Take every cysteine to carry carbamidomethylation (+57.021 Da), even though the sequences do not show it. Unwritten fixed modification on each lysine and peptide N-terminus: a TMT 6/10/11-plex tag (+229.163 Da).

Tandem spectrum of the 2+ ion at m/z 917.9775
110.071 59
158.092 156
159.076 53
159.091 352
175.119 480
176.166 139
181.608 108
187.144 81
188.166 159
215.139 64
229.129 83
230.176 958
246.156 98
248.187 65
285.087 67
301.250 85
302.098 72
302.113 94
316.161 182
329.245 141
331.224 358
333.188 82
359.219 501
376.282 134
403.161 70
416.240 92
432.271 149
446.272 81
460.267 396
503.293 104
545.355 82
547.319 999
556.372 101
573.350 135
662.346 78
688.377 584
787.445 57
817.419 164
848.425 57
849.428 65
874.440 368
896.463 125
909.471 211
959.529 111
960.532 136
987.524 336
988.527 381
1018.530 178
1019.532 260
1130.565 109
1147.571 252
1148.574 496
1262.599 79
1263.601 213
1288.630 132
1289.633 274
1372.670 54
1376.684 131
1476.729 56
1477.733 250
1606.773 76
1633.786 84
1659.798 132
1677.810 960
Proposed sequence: ETIDEGLWDTLSAR (prob. 99%)
Molecular formula: C77[13C]4H128N19[15N]O28 | Monoisotopic mass: 1833.9311 Da | Share of listed intensity explained: 45% | Bond coverage: 12 of 13 | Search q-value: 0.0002 | From protein: Glucose-6-phosphate 1-dehydrogenase (zwf, Q8XCJ6) | Measured neutral mass: 1833.940 Da
Ions assigned: 158.09 y1-NH3, 159.08 internal-SA, 159.09 imm. W, 175.12 y1, 187.14 internal-TI-CO, 215.14 internal-TI, 229.13 y2-NH3, 246.16 y2, 302.10 internal-DEG, 302.11 internal-WD, 316.16 y3-NH3, 333.19 y3, 403.16 internal-WDT, 446.27 y4, 545.36 a3, 547.32 y5, 573.35 b3, 662.35 y6, 688.38 b4, 817.42 b5, 848.43 y7, 874.44 b6, 959.53 a7, 987.52 b7, 988.53 b7 iso1, 1018.53 y9, 1147.57 y10, 1262.60 y11, 1288.63 b9, 1476.73 y13

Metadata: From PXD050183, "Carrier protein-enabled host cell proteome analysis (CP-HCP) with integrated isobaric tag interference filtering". Organism: Escherichia coli. Experimental condition: strain: DH5-alpha; material: cell lysate digest; medium: LB broth. The proteins had been digested by trypsin. For these measurements the instrument was Orbitrap Fusion and fragmentation was done by HCD.